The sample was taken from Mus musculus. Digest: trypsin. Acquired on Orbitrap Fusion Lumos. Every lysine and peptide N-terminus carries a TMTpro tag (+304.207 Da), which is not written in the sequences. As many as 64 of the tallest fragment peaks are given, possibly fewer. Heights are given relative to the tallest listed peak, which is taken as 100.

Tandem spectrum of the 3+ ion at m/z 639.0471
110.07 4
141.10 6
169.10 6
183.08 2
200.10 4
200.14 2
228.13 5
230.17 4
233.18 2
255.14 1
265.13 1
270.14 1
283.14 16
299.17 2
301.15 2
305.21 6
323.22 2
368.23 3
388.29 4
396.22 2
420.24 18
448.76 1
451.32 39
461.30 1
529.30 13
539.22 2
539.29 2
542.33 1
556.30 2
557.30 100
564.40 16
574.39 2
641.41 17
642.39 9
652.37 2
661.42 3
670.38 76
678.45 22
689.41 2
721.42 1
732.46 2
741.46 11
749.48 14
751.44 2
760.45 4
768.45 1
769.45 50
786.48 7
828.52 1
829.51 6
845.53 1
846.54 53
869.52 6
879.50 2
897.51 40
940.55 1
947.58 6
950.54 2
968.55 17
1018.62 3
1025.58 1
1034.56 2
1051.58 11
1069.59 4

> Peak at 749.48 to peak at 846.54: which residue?
gap=97.06; residue=proline (P); residue mass=97.05

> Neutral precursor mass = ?
1914.119 Da, which is the difference m/z − 1.00728 multiplied by 3.

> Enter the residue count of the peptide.
Length: 12 residues.

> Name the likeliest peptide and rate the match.
DHLVQATPANLK
How sure: very high
Also possible: none

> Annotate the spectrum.
451.32 [y1], 564.40 [y2], 678.45 [y3], 749.48 [y4], 846.54 [y5], 947.58 [y6], 1018.62 [y7], 420.24 [b1], 557.30 [b2], 670.38 [b3], 769.45 [b4], 897.51 [b5], 968.55 [b6], 1069.59 [b7], 661.42 [y3-NH3], 732.46 [y4-NH3], 829.51 [y5-NH3], 539.29 [b2-H2O], 270.14 [b2-H2O 2+], 652.37 [b3-H2O], 751.44 [b4-H2O], 879.50 [b5-H2O], 950.54 [b6-H2O], 1051.58 [b7-H2O], 529.30 [a2], 642.39 [a3], 741.46 [a4], 869.52 [a5], 940.55 [a6], 141.10 [int(PA-CO)], 169.10 [int(PA)], 200.10 [int(QA)], 200.14 [int(VQ-CO)], 228.13 [int(VQ)], 283.14 [int(PAN)], 299.17 [int(VQA)], 301.15 [int(QAT)], 396.22 [int(PANL)], 110.07 [immonium H], 305.21 [intact tag]

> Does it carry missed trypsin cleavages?
Zero.

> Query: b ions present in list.
b1, b2, b3, b4, b5, b6 and b7.

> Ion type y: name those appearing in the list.
y1, y2, y3, y4, y5, y6 and y7.

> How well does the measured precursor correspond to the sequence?
+0.6 ppm, based on a calculated m/z of 639.0467.